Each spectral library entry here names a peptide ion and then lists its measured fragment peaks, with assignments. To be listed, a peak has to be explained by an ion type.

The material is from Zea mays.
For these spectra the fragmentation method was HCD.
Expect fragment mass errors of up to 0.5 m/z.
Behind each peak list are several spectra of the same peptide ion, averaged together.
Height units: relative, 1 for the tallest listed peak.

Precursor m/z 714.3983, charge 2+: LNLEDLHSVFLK
(120.11 0.326) [F immonium]
(129.11 0.310) [y1-H2O]
(147.12 0.395) [y1]
(200.12 0.329) [a2]
(211.12 0.239) [b2-NH3]
(228.11 1.000) [b2]
(260.08 0.205) [y2]
(341.08 0.199) [b3]
(407.24 0.243) [y3]
(506.32 0.162) [y4]
(593.36 0.242) [y5]
(600.98 0.457) [y10(2+)]
(730.37 0.325) [y6]
(843.52 0.194) [y7]
(958.50 0.439) [y8]
(959.54 0.185) [y8+i]
(1087.51 0.409) [y9]
(1088.51 0.165) [y9+i]
(1168.56 0.160) [b10]
(1200.61 0.278) [y10]
(1201.61 0.183) [y10+i]
Match confidence: 99%

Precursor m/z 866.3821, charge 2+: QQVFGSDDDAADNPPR
(175.11 0.169) [y1]
(239.11 0.501) [b2-H2O]
(240.07 0.630) [b2-NH3]
(257.10 0.412) [b2]
(272.13 0.092) [y2]
(338.18 0.268) [b3-H2O]
(339.12 0.521) [b3-NH3]
(352.17 0.186) [y3-NH3]
(356.21 0.236) [b3]
(369.26 0.544) [y3]
(370.28 0.127) [y3+i]
(466.27 0.086) [y4-NH3]
(483.34 1.000) [y4]
(484.31 0.216) [y4+i]
(543.45 0.084) [y10(2+) or b5-NH3]
(598.33 0.170) [y5]
(669.42 0.182) [y6]
(670.44 0.093) [y6+i]
(740.50 0.390) [y7]
(741.44 0.163) [y7+i]
(855.51 0.225) [y8]
(856.54 0.097) [y8+i]
(857.63 0.674) [prec-H2O(2+)]
(970.50 0.249) [y9]
(971.49 0.104) [y9+i]
(1085.51 0.218) [y10]
(1086.57 0.145) [y10+i]
(1172.49 0.241) [y11]
(1173.59 0.142) [y11+i]
(1211.54 0.092) [y12-H2O]
(1229.54 0.758) [y12]
(1230.53 0.517) [y12+i]
(1376.62 0.600) [y13]
(1377.63 0.443) [y13+i]
(1475.73 0.308) [y14]
(1476.63 0.250) [y14+i]
Match confidence: 99%

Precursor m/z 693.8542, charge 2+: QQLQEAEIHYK
(310.08 0.192) [y2]
(689.29 0.572) [y5]
(760.32 1.000) [y6]
(809.37 0.135) [b7-H2O]
(889.37 0.928) [y7]
(1017.47 0.521) [y8]
Match confidence: 99%

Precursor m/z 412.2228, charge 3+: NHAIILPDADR
(175.11 0.598) [y1]
(235.10 0.234) [b2-NH3]
(252.06 0.619) [b2]
(273.07 0.097) [y2-NH3]
(287.16 0.319) [y5(2+)]
(305.10 0.093) [b3-H2O]
(306.08 0.184) [b3-NH3]
(323.06 1.000) [b3]
(361.11 0.641) [y3]
(362.08 0.112) [y3+i]
(419.09 0.131) [b4-NH3]
(436.15 0.746) [b4]
(437.12 0.183) [b4+i]
(458.19 0.053) [y4-H2O]
(459.09 0.071) [y4-NH3]
(476.12 0.481) [y4]
(477.08 0.111) [y4+i]
(549.22 0.352) [b5]
(550.21 0.122) [b5+i]
(556.15 0.079) [y5-NH3]
(573.18 0.788) [y5]
(574.17 0.234) [y5+i]
Match confidence: 99%

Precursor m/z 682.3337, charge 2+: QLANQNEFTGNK
(147.16 0.338) [y1]
(214.22 0.855) [a2]
(224.17 0.288) [b2-H2O]
(242.21 0.293) [b2]
(261.17 0.220) [y2]
(295.23 0.168) [b3-H2O]
(296.21 0.232) [b3-NH3]
(313.29 0.203) [b3]
(318.25 0.385) [y3]
(410.31 0.164) [b4-NH3]
(419.30 0.561) [y4]
(420.34 0.224) [y4+i]
(537.40 0.137) [b5-H2O]
(538.33 0.239) [b5-NH3]
(566.37 0.416) [y5]
(567.40 0.165) [y5+i]
(651.44 0.139) [b6-H2O]
(673.70 1.000) [prec-H2O(2+)]
(695.51 0.295) [y6]
(696.43 0.142) [y6+i]
(780.51 0.195) [b7-H2O]
(781.47 0.206) [b7-NH3]
(791.48 0.111) [y7-H2O]
(792.43 0.158) [y7-NH3]
(809.48 0.441) [y7]
(810.46 0.214) [y7+i]
(920.51 0.240) [y8-NH3]
(921.59 0.116) [y8-NH3+i]
(937.52 0.154) [y8]
(1051.61 0.283) [y9]
(1052.54 0.200) [y9+i]
(1105.53 0.133) [y10-NH3]
(1122.58 0.494) [y10]
(1123.61 0.419) [y10+i]
Match confidence: 99%